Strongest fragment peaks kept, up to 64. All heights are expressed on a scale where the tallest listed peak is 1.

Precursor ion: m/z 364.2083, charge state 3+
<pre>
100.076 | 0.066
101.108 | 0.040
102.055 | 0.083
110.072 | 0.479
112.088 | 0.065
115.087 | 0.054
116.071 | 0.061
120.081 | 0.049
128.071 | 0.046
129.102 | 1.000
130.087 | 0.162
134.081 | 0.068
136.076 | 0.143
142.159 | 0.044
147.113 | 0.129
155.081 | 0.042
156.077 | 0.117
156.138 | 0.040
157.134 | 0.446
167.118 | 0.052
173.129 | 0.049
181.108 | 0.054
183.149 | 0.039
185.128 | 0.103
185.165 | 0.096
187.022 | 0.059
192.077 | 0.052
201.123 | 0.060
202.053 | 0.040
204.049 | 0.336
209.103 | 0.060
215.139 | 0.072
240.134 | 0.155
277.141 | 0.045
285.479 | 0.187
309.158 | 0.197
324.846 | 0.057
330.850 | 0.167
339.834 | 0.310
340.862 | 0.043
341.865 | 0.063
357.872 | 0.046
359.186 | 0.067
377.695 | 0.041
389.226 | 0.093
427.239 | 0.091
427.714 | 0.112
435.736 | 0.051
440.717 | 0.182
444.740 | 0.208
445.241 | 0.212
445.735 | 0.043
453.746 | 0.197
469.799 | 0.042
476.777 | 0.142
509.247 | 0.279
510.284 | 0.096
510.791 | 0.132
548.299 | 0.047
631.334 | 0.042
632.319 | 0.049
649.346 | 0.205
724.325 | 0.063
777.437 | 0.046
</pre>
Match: ALEKTMRNK
Conf.: 99%
Explained intensity: 41%; Bond coverage: 6 of 8; From protein: Angiomotin-like protein 2 (AMOTL2, Q9Y2J4); Residues: 371-379; Taxon: Homo sapiens; Precursor neutral mass: 1089.603 Da; Residues the ladder does not order: M6-N8
Fragment matches:
ion	m/z
y1-H2O	129.102
a2	157.134
y7-H2O++ M+1	445.241
y7-H2O++	444.740
y5	649.346
y7++	453.746
y1-NH3	130.087
y1	147.113
b2	185.128
y8++	510.284
y6++	389.226
imm(E)	102.055
imm(R-NH3)	112.088
b2-H2O	167.118
y5-NH3	632.319
y4	548.299
y6	777.437
y5-H2O	631.334
imm(K)	101.108

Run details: Sample source (organism): Homo sapiens. Sample details: material: cells; extract: HLA class I bound peptides (immunoprecipitation); method: Q Exactive. Fragmentation mode: HCD.